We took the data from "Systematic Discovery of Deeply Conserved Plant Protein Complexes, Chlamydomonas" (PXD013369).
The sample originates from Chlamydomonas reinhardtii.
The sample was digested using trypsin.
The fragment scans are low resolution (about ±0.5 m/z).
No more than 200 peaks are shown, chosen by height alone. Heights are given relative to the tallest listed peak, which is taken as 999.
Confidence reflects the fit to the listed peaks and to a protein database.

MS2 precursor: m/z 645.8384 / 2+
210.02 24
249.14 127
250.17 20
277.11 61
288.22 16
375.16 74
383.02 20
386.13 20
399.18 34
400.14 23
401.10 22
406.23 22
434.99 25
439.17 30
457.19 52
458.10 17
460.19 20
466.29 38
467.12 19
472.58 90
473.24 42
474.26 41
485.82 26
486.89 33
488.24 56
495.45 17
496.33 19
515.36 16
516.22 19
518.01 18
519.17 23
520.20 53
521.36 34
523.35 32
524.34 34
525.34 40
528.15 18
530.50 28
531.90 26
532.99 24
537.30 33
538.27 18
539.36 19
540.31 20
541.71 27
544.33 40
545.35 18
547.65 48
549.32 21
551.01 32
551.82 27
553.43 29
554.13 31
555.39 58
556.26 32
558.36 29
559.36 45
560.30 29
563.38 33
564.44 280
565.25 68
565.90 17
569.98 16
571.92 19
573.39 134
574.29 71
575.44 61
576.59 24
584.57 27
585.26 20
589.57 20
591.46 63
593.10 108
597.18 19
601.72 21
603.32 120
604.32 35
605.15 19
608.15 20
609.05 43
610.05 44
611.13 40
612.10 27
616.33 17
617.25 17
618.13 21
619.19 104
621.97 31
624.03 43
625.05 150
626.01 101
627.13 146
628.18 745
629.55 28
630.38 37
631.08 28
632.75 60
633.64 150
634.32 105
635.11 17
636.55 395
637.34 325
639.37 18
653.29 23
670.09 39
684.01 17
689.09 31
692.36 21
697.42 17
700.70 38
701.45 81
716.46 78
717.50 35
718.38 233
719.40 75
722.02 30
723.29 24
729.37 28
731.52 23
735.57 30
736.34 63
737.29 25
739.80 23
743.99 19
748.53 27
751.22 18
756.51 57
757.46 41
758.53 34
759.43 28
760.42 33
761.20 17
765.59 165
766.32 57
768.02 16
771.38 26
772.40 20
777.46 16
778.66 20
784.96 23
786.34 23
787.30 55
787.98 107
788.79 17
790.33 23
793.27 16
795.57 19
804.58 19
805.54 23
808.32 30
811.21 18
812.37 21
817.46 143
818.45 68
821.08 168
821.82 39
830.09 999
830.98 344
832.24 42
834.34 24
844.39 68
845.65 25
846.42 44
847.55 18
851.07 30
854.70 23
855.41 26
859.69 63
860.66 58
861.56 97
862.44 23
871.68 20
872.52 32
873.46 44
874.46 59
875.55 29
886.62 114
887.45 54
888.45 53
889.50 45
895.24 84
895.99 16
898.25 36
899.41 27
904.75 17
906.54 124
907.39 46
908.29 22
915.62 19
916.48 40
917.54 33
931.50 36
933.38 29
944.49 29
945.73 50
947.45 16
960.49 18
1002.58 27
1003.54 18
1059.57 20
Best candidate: GSSGNATLDLSLR
ID confidence: 0.98
Runners-up: none in contention
Theoretical neutral mass: 1289.6575 Da; Share of listed intensity explained: 9%; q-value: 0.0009; Source protein: HECT-type E3 ubiquitin transferase (CHLRE_01g012450v5, A0A2K3E5J0); Location: 4542-4554; Neutral mass: 1289.662 Da; Order not fixed by the main ion series: G1-G4, N5-A6, S11-R13
Peak annotations:
  636.55 p-H2O++
  817.46 y7
  603.32 y5
  716.46 y6
  818.45 y7 iso1
  488.24 y4
  916.48 b10
  604.32 y5 iso1
  717.50 y6 iso1
  1002.58 y9
  386.13 b5-NH3